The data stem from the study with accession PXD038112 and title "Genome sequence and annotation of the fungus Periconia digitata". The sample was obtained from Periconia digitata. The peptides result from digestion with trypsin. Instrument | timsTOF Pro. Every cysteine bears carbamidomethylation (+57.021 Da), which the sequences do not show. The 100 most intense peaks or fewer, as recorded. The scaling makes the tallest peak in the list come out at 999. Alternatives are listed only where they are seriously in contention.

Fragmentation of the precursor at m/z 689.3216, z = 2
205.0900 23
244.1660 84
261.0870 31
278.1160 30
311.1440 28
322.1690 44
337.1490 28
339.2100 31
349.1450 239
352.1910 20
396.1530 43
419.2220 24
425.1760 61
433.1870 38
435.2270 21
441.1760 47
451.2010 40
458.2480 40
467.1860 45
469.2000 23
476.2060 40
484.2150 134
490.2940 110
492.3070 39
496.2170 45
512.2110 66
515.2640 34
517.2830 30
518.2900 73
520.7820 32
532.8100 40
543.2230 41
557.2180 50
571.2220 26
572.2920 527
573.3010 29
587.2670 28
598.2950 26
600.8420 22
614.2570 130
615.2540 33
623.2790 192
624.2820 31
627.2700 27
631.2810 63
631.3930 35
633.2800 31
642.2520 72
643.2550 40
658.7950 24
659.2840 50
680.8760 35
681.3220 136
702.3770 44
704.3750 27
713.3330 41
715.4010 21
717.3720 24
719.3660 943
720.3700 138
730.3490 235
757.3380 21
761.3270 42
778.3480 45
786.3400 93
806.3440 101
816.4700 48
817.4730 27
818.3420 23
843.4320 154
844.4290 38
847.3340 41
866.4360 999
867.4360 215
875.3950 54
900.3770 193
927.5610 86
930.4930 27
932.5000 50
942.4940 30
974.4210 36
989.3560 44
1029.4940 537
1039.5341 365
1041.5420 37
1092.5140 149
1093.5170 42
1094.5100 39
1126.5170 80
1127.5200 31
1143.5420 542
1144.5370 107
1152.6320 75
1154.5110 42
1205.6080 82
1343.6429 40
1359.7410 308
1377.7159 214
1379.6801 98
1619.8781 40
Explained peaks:
ion	m/z
y2	244.1660
b3	349.1450
internal YNY	441.1760
a4	484.2150
b4	512.2110
y9++	515.2640
y6	572.2920
a5	631.2810
b5-NH3	642.2520
b5-NH3 isotope	643.2550
b5	659.2840
y7	719.3660
y7 isotope	720.3700
a6	778.3480
b6	806.3440
y8	866.4360
y8 isotope	867.4360
y9	1029.4940
y10-NH3	1126.5170
y10-NH3 isotope	1127.5200
y10	1143.5420
y10 isotope	1144.5370
Sequence: AYNYFFGGVDPK, 99%
Mods: none
Theoretical neutral mass: 1376.6401 Da
Mass error: -8.3 ppm
Share of listed intensity explained: 51%
Precursor neutral mass: 1376.629 Da
Order taken from the database: A1-Y2, G7-D10, P11-K12